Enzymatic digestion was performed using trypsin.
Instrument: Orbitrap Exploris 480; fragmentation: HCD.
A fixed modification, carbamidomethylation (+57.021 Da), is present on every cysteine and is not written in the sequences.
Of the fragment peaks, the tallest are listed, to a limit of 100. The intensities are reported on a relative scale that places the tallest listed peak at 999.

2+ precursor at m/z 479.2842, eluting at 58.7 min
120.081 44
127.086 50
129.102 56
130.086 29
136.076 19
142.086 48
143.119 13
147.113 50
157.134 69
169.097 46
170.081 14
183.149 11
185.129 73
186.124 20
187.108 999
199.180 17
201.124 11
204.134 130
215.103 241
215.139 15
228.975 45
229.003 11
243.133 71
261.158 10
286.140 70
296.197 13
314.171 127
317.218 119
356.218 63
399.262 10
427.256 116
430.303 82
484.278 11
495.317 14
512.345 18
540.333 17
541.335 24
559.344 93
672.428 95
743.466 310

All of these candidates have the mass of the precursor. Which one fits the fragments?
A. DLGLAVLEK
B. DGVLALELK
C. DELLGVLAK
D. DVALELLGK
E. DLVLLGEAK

Option D.

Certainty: confident
Labelled peaks:
mz,ion
129.102,y1-H2O
130.086,y1-NH3
147.113,y1
157.134,internal AL-CO
185.129,internal AL
186.124,y2-H2O
187.108,a2
204.134,y2
215.103,b2
215.139,internal LE-CO
243.133,internal LE
286.140,b3
314.171,internal ALE
317.218,y3
356.218,internal LEL
427.256,internal ALEL
430.303,y4
541.335,y5-H2O
559.344,y5
672.428,y6
743.466,y7